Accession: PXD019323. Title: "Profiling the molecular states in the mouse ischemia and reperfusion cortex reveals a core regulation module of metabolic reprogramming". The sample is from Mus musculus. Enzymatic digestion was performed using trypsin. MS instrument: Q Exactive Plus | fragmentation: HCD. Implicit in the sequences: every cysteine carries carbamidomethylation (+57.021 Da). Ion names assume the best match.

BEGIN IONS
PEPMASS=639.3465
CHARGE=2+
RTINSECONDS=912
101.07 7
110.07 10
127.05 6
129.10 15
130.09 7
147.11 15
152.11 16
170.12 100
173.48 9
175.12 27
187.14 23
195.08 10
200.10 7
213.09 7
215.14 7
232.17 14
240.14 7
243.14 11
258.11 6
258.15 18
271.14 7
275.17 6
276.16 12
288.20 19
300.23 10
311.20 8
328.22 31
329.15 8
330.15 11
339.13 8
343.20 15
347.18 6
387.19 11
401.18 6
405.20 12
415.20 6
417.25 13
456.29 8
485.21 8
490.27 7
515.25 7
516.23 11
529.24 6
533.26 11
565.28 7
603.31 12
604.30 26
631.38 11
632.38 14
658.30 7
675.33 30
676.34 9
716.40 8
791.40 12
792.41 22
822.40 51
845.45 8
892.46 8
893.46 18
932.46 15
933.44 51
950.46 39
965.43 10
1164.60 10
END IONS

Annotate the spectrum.
147.11 is y1+ +K; 276.16 is y2+ +E; 405.20 is y3+ +E; 533.26 is y4+ +Q; 604.30 is y5+ +A; 675.33 is y6+ +A; 822.40 is y7+ +F; 950.46 is y8+ +Q; 1164.60 is y9+ +K[hydroxyisobutyryl]; 328.22 is b2+ +IK[hydroxyisobutyryl]; 456.29 is b3+ +Q; 129.10 is y1-H2O+; 130.09 is y1-NH3+; 258.15 is y2-H2O+; 387.19 is y3-H2O+; 515.25 is y4-H2O+; 516.23 is y4-NH3+; 658.30 is y6-NH3+; 932.46 is y8-H2O+; 933.44 is y8-NH3+; 311.20 is b2-NH3+; 300.23 is a2+; 200.10 is internal AQ; 258.11 is internal QE; 271.14 is internal AAQ; 329.15 is internal AQE; 343.20 is internal K[hydroxyisobutyryl]Q; 347.18 is internal QFA; 490.27 is internal K[hydroxyisobutyryl]QF; 101.07 is imm Q

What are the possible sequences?
IK[hydroxyisobutyryl]QFAAQEEK
Match probability: 90%
Lower-ranked matches: none